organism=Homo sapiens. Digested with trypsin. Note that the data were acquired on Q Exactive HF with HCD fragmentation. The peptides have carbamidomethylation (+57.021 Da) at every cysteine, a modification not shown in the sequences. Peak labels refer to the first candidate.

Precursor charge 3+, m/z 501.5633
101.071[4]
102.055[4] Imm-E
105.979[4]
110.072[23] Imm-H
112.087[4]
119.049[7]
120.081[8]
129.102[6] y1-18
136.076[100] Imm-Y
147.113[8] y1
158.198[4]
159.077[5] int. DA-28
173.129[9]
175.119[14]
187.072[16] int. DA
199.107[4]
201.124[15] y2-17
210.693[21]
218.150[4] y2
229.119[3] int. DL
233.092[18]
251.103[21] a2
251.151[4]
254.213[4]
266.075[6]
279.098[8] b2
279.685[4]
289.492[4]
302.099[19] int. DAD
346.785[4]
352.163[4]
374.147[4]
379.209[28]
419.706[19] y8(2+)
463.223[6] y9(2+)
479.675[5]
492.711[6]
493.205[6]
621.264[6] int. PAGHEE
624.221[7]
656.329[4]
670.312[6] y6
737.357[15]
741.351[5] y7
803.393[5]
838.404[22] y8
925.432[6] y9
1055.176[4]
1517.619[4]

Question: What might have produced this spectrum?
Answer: YDADLSPAGHEEAK (confidence 99%)

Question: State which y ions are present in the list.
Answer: y1, y2, y6, y7, y8 and y9.

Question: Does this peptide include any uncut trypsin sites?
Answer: None were missed.

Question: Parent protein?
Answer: Probable phosphoglycerate mutase 4 (PGAM4, Q8N0Y7), residues 26 to 39; the same sequence is also encoded elsewhere (other genes: 1).